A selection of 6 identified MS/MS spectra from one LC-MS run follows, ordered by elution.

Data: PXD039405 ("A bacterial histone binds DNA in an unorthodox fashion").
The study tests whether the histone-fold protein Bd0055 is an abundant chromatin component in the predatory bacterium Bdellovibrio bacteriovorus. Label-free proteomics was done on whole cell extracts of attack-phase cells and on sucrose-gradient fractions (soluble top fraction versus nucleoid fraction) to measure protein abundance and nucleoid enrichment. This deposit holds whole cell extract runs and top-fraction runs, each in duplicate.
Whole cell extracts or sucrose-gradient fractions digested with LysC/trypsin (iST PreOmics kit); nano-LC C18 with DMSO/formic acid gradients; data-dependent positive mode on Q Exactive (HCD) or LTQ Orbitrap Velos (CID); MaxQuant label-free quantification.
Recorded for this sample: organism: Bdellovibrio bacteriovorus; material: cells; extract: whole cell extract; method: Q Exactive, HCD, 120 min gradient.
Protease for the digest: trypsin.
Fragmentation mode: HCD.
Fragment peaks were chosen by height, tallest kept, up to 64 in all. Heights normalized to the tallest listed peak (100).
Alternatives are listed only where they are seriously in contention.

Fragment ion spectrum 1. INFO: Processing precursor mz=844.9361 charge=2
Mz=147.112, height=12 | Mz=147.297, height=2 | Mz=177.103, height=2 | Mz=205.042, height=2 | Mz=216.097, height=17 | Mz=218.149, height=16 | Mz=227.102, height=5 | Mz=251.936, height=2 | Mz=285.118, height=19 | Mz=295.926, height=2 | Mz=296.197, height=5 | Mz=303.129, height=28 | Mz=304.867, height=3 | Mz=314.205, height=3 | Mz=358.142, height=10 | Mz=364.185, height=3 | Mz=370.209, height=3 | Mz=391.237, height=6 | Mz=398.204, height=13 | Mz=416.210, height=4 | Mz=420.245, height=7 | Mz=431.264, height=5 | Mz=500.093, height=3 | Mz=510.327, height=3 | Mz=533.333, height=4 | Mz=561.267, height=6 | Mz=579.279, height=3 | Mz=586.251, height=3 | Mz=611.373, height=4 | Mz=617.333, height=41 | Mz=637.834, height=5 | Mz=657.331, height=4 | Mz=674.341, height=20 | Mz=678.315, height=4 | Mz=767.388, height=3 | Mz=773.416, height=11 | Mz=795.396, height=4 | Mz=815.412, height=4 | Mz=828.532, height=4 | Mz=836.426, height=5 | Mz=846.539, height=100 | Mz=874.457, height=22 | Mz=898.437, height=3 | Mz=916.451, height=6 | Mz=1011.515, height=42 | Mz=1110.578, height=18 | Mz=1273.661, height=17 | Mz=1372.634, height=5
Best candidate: TNSIYVHTVGGENVAK, secure, 99%
Ions assigned: 147.112 (y1+) | 216.097 (b2+) | 218.149 (y2+) | 285.118 (b3-H2O+) | 303.129 (b3+) | 364.185 (internal-SIY) | 398.204 (b4-H2O+) | 416.210 (b4+) | 431.264 (y4+) | 561.267 (b5-H2O+) | 579.279 (b5+) | 617.333 (y6+) | 657.331 (y7-NH3+) | 674.341 (y7+) | 678.315 (b13-NH3++) | 773.416 (y8+) | 815.412 (b7+) | 836.426 (p-NH3++) | 874.457 (y9+) | 898.437 (b8-H2O+) | 916.451 (b8+) | 1011.515 (y10+) | 1110.578 (y11+) | 1273.661 (y12+) | 1372.634 (b13+)

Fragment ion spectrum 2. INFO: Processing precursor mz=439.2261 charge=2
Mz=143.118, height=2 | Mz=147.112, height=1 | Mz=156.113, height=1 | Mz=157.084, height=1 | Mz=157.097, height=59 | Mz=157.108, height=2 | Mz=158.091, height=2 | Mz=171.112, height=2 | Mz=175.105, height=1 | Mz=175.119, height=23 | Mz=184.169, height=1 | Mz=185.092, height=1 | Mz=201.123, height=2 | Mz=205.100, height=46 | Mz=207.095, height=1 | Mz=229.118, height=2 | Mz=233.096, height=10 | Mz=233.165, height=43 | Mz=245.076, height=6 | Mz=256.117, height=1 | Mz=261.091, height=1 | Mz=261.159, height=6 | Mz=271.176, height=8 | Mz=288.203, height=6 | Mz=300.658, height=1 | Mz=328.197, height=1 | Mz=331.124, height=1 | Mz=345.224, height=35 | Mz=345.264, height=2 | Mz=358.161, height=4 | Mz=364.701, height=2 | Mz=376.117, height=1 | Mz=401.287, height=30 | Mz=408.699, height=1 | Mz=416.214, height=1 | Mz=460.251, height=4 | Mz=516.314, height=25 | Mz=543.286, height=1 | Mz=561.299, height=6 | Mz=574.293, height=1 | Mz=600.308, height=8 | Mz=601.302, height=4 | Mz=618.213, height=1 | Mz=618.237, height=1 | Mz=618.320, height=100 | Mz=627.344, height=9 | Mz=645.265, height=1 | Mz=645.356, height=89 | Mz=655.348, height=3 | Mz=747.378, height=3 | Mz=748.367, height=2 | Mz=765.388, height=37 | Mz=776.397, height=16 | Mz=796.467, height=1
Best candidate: TMEDILR, secure, 99%
Ions assigned: 157.108 (y1-H2O+) | 158.091 (y1-NH3+) | 175.119 (y1+) | 201.123 (internal-DI-CO) | 205.100 (a2+) | 229.118 (internal-DI) | 233.096 (b2+) | 245.076 (internal-ED) | 261.091 (internal-ME) | 271.176 (y2-NH3+) | 288.203 (y2+) | 358.161 (internal-EDI) | 376.117 (internal-MED) | 401.287 (y3+) | 516.314 (y4+) | 627.344 (y5-H2O+) | 645.356 (y5+) | 776.397 (y6+)
Looks chimeric with: LFGTDGIR, charge 2, m/z 439.74; its peaks: 261.159 (b2+) | 345.224 (y3+) | 460.251 (y4+) | 561.299 (y5+) | 618.320 (y6+) | 765.388 (y7+)

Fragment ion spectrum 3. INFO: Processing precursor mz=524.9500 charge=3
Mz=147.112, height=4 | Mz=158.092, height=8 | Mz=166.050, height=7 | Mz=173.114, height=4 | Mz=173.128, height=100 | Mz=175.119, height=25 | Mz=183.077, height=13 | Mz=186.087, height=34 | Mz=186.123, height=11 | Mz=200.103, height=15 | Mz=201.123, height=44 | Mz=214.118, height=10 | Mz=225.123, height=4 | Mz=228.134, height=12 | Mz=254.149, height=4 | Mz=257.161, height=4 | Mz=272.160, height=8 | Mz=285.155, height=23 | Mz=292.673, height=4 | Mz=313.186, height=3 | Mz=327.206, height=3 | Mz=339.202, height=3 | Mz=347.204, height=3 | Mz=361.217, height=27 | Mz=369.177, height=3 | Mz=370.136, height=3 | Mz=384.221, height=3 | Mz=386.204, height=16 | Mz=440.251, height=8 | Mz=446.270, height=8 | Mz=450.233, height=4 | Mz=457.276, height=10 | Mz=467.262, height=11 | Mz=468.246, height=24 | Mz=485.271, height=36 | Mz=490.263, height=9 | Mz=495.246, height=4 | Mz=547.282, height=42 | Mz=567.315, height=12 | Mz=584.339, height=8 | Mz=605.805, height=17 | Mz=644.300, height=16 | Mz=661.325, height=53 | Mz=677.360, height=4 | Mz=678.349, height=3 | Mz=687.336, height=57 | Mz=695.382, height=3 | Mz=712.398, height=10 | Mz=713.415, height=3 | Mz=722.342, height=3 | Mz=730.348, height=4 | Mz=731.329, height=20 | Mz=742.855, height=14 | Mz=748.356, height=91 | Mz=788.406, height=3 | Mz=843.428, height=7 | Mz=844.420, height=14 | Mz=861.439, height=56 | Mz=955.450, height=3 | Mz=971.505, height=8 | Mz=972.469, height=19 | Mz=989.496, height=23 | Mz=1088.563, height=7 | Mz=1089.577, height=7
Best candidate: SLANVVQLSNGESVR, secure, 99%
Ions assigned: 158.092 (y1-NH3+) | 173.128 (a2+) | 175.119 (y1+) | 186.087 (internal-AN) | 186.123 (internal-NV-CO) | 201.123 (b2+) | 214.118 (internal-NV) | 228.134 (internal-VQ) | 254.149 (b3-H2O+) | 257.161 (y2-NH3+) | 272.160 (b3+) | 285.155 (internal-ANV) | 313.186 (internal-NVV) | 361.217 (y3+) | 369.177 (b4-NH3+) | 384.221 (internal-ANVV) | 386.204 (b4+) | 457.276 (a5+) | 467.262 (b5-H2O+) | 468.246 (b5-NH3+) | 485.271 (b5+) | 490.263 (y4+) | 547.282 (y5+) | 567.315 (b6-NH3+) | 584.339 (b6+) | 644.300 (y6-NH3+) | 661.325 (y6+) | 678.349 (y13-NH3++) | 712.398 (b7+) | 730.348 (y7-H2O+) | 731.329 (y7-NH3+) | 748.356 (y7+) | 843.428 (y8-H2O+) | 844.420 (y8-NH3+) | 861.439 (y8+) | 972.469 (y9-NH3+) | 989.496 (y9+) | 1088.563 (y10+)

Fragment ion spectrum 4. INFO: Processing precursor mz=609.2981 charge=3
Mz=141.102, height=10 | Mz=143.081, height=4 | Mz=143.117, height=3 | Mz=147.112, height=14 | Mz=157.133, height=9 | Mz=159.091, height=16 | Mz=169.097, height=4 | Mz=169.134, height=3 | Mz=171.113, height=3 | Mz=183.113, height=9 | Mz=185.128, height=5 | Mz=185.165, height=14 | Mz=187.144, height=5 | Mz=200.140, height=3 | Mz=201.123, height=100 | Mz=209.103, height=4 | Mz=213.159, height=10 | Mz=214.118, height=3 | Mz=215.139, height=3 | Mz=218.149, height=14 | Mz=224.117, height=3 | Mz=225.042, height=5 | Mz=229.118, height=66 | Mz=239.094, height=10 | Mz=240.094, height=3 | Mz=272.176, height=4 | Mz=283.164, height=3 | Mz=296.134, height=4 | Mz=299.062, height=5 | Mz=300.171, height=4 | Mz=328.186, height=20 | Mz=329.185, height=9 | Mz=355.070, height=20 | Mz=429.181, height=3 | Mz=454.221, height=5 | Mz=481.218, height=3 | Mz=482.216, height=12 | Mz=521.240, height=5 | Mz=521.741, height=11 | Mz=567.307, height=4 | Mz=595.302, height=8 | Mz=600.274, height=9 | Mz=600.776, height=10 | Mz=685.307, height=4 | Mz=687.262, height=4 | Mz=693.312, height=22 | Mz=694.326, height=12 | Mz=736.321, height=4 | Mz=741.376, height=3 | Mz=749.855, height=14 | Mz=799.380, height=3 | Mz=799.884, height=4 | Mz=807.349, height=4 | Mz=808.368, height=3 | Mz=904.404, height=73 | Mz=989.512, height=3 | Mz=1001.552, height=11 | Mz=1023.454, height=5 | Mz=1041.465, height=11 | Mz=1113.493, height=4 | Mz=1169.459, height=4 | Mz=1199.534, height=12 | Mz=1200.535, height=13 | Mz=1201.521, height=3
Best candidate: DLVIWSAHPAMEEEAK, secure, 99%
Ions assigned: 141.102 (internal-PA-CO) | 147.112 (y1+) | 159.091 (immonium W) | 169.097 (internal-PA) | 185.165 (internal-LV-CO) | 200.140 (y2-H2O+) | 201.123 (a2+) | 209.103 (internal-AH) | 213.159 (internal-LV) | 218.149 (y2+) | 229.118 (b2+) | 272.176 (internal-IW-CO) | 296.134 (internal-SAH) | 300.171 (internal-IW) | 328.186 (b3+) | 329.185 (y3-H2O+) | 429.181 (internal-PAME) | 482.216 (internal-WSAH) | 521.240 (y9++) | 600.274 (y11++) | 600.776 (y11++ 13C) | 687.262 (internal-PAMEEE) | 693.312 (y12++) | 736.321 (y6+) | 749.855 (y13++) | 799.380 (y14++) | 799.884 (y14++ 13C) | 807.349 (y7+) | 904.404 (y8+) | 1023.454 (y9-H2O+) | 1041.465 (y9+) | 1199.534 (y11+) | 1200.535 (y11+ 13C)

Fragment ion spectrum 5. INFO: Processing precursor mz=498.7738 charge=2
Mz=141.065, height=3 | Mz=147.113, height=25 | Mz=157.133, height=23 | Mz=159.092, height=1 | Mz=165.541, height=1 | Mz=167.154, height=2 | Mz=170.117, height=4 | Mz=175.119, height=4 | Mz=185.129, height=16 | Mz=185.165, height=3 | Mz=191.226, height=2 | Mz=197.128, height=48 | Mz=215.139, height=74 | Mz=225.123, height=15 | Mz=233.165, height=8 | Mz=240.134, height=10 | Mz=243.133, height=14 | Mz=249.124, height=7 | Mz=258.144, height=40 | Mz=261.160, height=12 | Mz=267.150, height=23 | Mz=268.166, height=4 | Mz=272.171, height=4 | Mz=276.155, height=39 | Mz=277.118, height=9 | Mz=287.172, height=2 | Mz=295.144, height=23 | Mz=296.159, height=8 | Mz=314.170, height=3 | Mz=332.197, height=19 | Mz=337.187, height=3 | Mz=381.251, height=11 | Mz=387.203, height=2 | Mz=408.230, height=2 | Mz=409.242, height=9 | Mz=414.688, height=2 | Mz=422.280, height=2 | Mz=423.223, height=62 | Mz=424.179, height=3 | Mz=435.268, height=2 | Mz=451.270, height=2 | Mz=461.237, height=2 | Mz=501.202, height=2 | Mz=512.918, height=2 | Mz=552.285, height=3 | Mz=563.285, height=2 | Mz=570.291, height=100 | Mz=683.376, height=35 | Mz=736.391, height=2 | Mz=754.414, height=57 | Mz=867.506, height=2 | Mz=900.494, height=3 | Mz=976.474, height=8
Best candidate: ELALFFEK, secure, 99%
Ions assigned: 147.113 (y1+) | 157.133 (internal-LA-CO) | 185.129 (internal-LA) | 215.139 (a2+) | 225.123 (b2-H2O+) | 233.165 (internal-LF-CO) | 243.133 (b2+) | 249.124 (internal-FE-CO) | 258.144 (y2-H2O+) | 261.160 (internal-LF) | 267.150 (internal-FF-CO) | 276.155 (y2+) | 277.118 (internal-FE) | 295.144 (internal-FF) | 296.159 (b3-H2O+) | 314.170 (b3+) | 332.197 (internal-ALF) | 408.230 (internal-LFF) | 409.242 (b4-H2O+) | 423.223 (y3+) | 552.285 (y4-H2O+) | 570.291 (y4+) | 683.376 (y5+) | 754.414 (y6+)

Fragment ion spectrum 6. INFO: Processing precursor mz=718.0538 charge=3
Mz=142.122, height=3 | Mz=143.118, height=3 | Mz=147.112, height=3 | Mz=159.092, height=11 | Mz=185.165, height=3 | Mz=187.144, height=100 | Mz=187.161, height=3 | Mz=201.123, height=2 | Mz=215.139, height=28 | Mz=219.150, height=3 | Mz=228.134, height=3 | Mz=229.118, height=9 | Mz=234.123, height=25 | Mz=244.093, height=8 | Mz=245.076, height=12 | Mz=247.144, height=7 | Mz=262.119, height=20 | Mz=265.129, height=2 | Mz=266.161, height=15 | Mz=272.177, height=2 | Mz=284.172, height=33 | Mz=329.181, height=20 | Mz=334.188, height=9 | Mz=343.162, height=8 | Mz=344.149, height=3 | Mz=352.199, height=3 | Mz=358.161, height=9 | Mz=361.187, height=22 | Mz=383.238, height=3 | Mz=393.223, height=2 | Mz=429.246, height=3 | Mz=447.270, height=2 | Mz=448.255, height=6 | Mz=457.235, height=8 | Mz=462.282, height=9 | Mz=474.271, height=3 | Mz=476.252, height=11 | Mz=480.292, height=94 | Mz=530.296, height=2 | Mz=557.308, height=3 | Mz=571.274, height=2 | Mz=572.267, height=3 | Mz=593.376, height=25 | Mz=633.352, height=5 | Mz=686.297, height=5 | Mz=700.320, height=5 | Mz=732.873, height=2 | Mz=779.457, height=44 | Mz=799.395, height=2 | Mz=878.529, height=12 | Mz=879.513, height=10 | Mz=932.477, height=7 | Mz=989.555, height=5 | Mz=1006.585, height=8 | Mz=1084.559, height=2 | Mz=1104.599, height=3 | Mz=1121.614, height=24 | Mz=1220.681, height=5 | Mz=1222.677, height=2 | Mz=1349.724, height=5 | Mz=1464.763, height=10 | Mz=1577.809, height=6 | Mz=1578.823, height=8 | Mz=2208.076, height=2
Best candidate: TLNFVLDEVDQVWLPVHK, secure, 99%
Ions assigned: 147.112 (y1+) | 159.092 (immonium W) | 187.144 (a2+) | 201.123 (internal-LD-CO) | 215.139 (b2+) | 219.150 (internal-FV-CO) | 228.134 (internal-LN) | 229.118 (internal-LD) | 234.123 (internal-NF-CO) | 244.093 (internal-DQ) | 245.076 (internal-DE) | 247.144 (internal-FV) | 262.119 (internal-NF) | 266.161 (y2-H2O+) | 284.172 (y2+) | 329.181 (b3+) | 334.188 (internal-PVH) | 343.162 (internal-VDQ) | 358.161 (internal-LDE) | 361.187 (internal-NFV) | 383.238 (y3+) | 447.270 (internal-LPVH) | 448.255 (a4+) | 462.282 (y4-H2O+) | 474.271 (internal-LNFV) | 476.252 (b4+) | 480.292 (y4+) | 557.308 (b5-H2O+) | 593.376 (y5+) | 732.873 (y12++) | 779.457 (y6+) | 878.529 (y7+) | 932.477 (b8+) | 989.555 (y8-NH3+) | 1006.585 (y8+) | 1104.599 (y9-NH3+) | 1121.614 (y9+) | 1220.681 (y10+) | 1349.724 (y11+) | 1464.763 (y12+) | 1577.809 (y13+) | 1578.823 (y13+ 13C)